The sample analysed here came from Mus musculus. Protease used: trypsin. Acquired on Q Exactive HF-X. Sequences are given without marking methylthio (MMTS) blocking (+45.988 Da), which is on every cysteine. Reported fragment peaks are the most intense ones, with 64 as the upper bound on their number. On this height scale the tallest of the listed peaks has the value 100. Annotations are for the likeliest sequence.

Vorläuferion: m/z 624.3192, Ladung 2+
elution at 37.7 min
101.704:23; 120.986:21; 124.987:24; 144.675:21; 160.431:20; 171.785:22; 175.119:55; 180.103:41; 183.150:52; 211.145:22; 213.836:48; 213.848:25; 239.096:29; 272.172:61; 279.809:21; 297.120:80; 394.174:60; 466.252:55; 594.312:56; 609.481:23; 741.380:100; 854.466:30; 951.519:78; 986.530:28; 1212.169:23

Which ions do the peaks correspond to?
[(175.119, "y1 +R"), (272.172, "y2 +P"), (466.252, "y4 +GH"), (594.312, "y5 +Q"), (741.380, "y6 +F"), (854.466, "y7 +L"), (951.519, "y8 +P"), (297.120, "b3 +(-17.03)-QGQ"), (394.174, "b4 +P"), (183.150, "internal PL-CO"), (211.145, "internal PL")]

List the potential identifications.
(-17.03)-QGQPLFQGHPR (prob. 99%)

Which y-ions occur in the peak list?
y1, y2, y4, y5, y6, y7 and y8.

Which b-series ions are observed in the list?
b3 and b4.